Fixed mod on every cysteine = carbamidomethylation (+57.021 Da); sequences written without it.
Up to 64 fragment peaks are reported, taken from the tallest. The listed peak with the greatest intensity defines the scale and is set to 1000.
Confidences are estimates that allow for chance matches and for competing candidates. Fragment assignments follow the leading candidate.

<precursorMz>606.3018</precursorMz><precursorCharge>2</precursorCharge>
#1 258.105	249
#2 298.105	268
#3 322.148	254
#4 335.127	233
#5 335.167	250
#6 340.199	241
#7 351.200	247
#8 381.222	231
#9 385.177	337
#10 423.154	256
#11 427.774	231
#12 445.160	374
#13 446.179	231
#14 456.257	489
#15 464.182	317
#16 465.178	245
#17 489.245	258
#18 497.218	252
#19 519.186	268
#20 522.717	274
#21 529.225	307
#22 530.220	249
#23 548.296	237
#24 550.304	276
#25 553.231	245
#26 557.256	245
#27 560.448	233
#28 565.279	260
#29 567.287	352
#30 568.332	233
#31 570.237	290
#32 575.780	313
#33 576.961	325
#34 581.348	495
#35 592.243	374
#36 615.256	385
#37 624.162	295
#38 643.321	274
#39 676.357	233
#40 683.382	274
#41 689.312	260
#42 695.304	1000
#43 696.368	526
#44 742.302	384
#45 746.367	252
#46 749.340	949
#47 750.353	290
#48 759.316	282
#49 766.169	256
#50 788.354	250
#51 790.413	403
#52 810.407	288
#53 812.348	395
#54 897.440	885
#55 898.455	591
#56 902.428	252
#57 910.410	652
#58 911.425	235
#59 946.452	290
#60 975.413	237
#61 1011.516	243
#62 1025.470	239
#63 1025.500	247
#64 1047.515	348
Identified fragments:
340.199 → y3
581.348 → y5
696.368 → y6
810.407 → y7
897.440 → y8
759.316 → b7
385.177 → b4-NH3
742.302 → b7-NH3
Peptide call: SNISNDQLHAL - 99%
Modified residues: none; Molecular formula: C50H82N16O19; Calculated mass: 1210.5942 Da; Explained intensity: 16%; Cleavages seen: 6 of 10; Species: Homo sapiens; Precursor neutral mass: 1210.589 Da; Order not fixed by the main ion series: S1-I3, H9-L11

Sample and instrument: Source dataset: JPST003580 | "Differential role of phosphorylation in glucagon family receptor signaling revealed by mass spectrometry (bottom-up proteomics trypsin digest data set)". This one is from Homo sapiens. Experimental condition: strain: FreeStyle 293-F; material: cells; treatment: vehicle (DMSO); time: 10 min. The protease used was trypsin.